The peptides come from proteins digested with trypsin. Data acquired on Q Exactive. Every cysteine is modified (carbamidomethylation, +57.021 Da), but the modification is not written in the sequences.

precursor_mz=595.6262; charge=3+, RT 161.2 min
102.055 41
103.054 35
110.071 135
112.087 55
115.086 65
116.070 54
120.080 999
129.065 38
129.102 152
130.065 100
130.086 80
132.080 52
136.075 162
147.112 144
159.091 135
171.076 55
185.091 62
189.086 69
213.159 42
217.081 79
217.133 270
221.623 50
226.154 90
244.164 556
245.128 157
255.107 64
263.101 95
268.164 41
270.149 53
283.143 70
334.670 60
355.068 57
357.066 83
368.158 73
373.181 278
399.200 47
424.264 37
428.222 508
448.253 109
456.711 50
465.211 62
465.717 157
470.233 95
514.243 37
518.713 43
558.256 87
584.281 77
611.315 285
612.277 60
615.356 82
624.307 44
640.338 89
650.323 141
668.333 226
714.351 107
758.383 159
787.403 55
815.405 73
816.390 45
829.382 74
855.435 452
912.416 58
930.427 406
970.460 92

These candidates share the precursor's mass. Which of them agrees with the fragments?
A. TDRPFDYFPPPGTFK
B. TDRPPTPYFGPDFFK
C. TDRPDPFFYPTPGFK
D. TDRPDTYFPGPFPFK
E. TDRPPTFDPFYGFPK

Select E (TDRPPTFDPFYGFPK). Looking at matched b and y ions, we get 4 for A, 6 for B, 6 for C, 4 for D and 17 for E.

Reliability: secure, 99%
Annotation: {"120.080": "F immonium", "244.164": "y(2)", "428.222": "y(7)²⁺", "855.435": "y(7)", "930.427": "b(8)", "611.315": "y(5)", "373.181": "b(3)", "217.133": "internal PF-CO", "668.333": "b(6)", "136.075": "Y immonium", "758.383": "y(6)", "245.128": "internal PF", "465.717": "b(8)²⁺", "129.102": "y(1)-H2O", "147.112": "y(1)", "650.323": "b(6)-H2O", "448.253": "y(4)", "263.101": "internal FD", "470.233": "b(4)", "970.460": "y(8)", "226.154": "y(2)-H2O", "640.338": "a(6)", "558.256": "internal PPTFD", "130.086": "y(1)-NH3", "217.081": "b(2)", "815.405": "b(7)", "368.158": "internal FYG", "189.086": "a(2)", "465.211": "internal PFYG", "612.277": "internal PFYGF", "334.670": "b(6)²⁺", "912.416": "b(8)-H2O", "112.087": "R-NH3 immonium", "787.403": "a(7)", "456.711": "b(8)-H2O²⁺", "399.200": "b(7)-H2O²⁺", "514.243": "b(9)²⁺"}